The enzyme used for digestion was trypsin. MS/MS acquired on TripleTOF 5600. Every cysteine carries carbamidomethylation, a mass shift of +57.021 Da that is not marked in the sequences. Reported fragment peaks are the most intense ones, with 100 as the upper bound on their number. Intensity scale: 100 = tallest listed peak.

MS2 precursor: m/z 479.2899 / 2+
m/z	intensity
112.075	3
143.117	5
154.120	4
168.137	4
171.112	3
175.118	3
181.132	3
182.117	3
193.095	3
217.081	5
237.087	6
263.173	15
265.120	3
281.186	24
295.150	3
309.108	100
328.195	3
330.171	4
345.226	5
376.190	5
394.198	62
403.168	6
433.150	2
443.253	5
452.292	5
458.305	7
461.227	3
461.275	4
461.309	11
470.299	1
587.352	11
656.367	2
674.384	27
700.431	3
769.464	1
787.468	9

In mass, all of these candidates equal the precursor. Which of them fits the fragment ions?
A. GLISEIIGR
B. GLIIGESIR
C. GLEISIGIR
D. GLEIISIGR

A, namely GLISEIIGR.

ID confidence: secure
Interpreted peaks: [(674.384, "y(6)"), (587.352, "y(5)"), (787.468, "y(7)"), (458.305, "y(4)"), (443.253, "int. LISE"), (345.226, "y(3)"), (143.117, "a(2)"), (175.118, "y(1)"), (328.195, "y(3)-NH3"), (171.112, "b(2)"), (656.367, "y(6)-H2O"), (769.464, "y(7)-H2O")]